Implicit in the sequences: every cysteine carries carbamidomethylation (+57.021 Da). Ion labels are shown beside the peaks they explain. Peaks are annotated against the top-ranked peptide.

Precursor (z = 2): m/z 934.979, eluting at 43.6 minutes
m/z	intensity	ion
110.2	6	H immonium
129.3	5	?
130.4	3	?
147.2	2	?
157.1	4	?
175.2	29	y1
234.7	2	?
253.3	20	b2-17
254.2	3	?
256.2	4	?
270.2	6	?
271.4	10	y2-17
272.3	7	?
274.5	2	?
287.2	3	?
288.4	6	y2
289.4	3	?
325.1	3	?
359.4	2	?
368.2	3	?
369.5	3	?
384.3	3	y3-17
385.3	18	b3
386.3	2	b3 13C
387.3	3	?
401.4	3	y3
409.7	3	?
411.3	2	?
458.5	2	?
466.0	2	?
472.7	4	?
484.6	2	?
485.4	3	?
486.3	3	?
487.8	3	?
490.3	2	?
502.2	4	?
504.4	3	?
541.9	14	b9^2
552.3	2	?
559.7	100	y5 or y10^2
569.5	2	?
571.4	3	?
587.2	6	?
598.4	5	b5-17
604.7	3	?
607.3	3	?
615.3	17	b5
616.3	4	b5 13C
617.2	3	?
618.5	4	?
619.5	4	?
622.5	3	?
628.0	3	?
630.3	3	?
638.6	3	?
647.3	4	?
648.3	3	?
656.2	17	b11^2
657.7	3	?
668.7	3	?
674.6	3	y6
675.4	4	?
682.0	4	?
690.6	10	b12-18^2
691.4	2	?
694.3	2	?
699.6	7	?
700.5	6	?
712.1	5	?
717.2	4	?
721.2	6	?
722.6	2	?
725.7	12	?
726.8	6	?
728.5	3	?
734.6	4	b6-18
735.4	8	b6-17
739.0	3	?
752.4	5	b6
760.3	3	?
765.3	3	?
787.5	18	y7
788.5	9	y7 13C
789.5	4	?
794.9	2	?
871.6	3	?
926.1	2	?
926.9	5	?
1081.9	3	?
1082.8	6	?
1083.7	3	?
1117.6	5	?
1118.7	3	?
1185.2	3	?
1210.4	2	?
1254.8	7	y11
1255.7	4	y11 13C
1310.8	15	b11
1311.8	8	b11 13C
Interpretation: LRDTEHSQDLDSALLR (near certain)
Modifications: none | Molecular formula: C77H129N25O29 | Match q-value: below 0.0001 | Protein match: Rootletin (Crocc, Q8CJ40) | Residues whose order the peaks leave open: L1-D3, T4-E5, S7-D9, S12-A13

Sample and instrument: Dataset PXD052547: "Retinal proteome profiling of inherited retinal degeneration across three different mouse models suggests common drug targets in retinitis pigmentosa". organism=Mus musculus. Proteolysis: trypsin. These are HCD spectra acquired on Orbitrap Fusion Lumos. Expect fragment mass errors of up to 0.5 m/z.